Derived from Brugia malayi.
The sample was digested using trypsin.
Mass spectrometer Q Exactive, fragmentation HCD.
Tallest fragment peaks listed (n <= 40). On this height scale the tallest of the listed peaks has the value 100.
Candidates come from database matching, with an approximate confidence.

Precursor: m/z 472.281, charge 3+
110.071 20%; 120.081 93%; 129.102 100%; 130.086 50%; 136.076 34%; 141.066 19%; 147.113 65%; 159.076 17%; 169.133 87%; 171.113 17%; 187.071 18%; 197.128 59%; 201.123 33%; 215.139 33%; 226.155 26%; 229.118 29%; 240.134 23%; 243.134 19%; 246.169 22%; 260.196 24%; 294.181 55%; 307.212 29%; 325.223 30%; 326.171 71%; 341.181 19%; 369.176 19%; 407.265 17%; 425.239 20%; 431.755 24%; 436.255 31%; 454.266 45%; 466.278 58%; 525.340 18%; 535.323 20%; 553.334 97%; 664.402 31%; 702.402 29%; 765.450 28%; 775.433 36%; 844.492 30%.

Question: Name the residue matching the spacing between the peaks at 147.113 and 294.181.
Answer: That is a gap of 147.068, so it matches phenylalanine (F) (residue mass 147.068).

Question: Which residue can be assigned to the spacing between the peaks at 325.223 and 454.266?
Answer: The gap is 129.043, which matches glutamate (E), residue mass 129.043.

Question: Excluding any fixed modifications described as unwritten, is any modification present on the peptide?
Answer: No, nothing to report.

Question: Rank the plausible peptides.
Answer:
- KPVEVPTGSLIFK (very high, 99%)

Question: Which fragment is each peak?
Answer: y1-H2O at 129.102, b5 at 553.334, Imm-F at 120.081, int(PV-CO) at 169.133, int(PVE) at 326.171, y1 at 147.113, int(PV) at 197.128, prec-H2O³⁺ at 466.278, y2 at 294.181, y1-NH3 at 130.086, b4 at 454.266, int(SL) at 201.123, y6 at 664.402, b4-H2O at 436.255, y8-H2O at 844.492, b3 at 325.223, int(VE) at 229.118, b3-H2O at 307.212, y7 at 765.450, b2 at 226.155, y8²⁺ at 431.755, b5-H2O at 535.323, int(PVEV) at 425.239, int(TG-H2O) at 141.066, a5 at 525.340, int(TG) at 159.076, y3 at 407.265

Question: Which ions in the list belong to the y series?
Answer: y1, y2, y3, y6, y7 and y8.

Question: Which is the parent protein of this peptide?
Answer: Enoyl-[acyl-carrier-protein] reductase, mitochondrial (bma-mecr-1, A0A0I9R2T9), residues 268 to 280.